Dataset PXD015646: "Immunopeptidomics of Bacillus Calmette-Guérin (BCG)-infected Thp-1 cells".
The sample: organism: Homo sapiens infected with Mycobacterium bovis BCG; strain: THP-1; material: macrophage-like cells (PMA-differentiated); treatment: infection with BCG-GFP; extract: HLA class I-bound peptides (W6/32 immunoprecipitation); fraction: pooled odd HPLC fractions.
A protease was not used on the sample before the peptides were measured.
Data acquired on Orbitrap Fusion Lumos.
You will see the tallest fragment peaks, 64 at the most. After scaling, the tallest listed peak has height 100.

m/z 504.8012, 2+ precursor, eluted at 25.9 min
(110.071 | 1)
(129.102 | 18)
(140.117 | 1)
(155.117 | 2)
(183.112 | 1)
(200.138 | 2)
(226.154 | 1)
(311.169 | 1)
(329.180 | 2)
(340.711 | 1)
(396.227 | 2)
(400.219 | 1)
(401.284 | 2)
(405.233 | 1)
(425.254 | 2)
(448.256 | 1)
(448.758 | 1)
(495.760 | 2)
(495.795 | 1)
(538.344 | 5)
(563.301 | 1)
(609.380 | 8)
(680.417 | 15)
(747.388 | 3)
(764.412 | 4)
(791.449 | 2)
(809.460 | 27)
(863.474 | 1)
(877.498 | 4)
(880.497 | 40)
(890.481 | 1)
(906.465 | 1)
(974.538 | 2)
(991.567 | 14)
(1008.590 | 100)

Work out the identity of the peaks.
401.284 is y3; 538.344 is y4; 609.380 is y5; 680.417 is y6; 340.711 is y6^2+; 809.460 is y7; 405.233 is y7^2+; 880.497 is y8; 200.138 is b2; 329.180 is b3; 400.219 is b4; 764.412 is b7; 877.498 is b8; 791.449 is y7-H2O; 396.227 is y7-H2O^2+; 863.474 is y8-NH3; 183.112 is b2-NH3; 311.169 is b3-H2O; 747.388 is b7-NH3; 495.795 is parent-H2O^2+; 1008.590 is parent; 110.071 is H immonium

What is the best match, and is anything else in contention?
KAEAAHRIL
Probability correct: 99%

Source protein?
Nuclear receptor corepressor 2 (NCOR2, Q9Y618, Homo sapiens), residues 237 to 245.